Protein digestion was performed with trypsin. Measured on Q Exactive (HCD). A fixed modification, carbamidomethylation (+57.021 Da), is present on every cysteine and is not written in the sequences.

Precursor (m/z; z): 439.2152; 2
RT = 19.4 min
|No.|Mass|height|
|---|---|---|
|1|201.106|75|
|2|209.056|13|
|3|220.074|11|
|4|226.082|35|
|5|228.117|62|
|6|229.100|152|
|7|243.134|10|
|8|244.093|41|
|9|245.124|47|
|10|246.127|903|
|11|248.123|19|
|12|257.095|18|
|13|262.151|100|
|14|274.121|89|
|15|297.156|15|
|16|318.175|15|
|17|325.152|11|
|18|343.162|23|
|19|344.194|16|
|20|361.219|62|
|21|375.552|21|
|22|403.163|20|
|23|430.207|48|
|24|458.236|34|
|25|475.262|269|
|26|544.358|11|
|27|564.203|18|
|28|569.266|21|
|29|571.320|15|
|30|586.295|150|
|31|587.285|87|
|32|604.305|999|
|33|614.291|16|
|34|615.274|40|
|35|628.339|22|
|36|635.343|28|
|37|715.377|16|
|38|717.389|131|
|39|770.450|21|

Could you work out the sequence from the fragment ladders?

Since the precursor at m/z 439.2152 has charge 2+, its neutral mass is 876.416 Da.

The y series is read from the C-terminus and starts from water plus a proton (19.018):
y2 262.151: +243.133 = a gap, perhaps D + K, or R + S
y3 361.219: +99.068 = V
y4 475.262: +114.043 = N
y5 604.305: +129.043 = E
y6 717.389: +113.084 = L/I
Intact peptide (MH+) less the final y ion: 160.03 = C(+57.02)

From the N-terminus, the b series, with one proton (1.007) as its origin:
b2 274.121: +273.114 = a gap, perhaps C(+57.02) + L/I, or S + W
b3 403.163: +129.042 = E

Together the steps give CLENV{243.133}, with each open stretch written as its mass. L = Leu or Ile.

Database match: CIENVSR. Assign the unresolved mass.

243.133: SR, 243.133 by calculation
Total: 876.412 Da calculated, 876.416 Da from the precursor.

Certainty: 0.99
Annotation: int. EN-H2O at 226.082 | int. IE at 243.134 | int. EN at 244.093 | y2-NH3+ at 245.124 | a2+ at 246.127 | y2+ at 262.151 | b2+ at 274.121 | int. ENV-H2O at 325.152 | int. ENV at 343.162 | y3-NH3+ at 344.194 | y3+ at 361.219 | b3+ at 403.163 | parent-H2O++ at 430.207 | y4-NH3+ at 458.236 | y4+ at 475.262 | y5-H2O+ at 586.295 | y5+ at 604.305 | y6+ at 717.389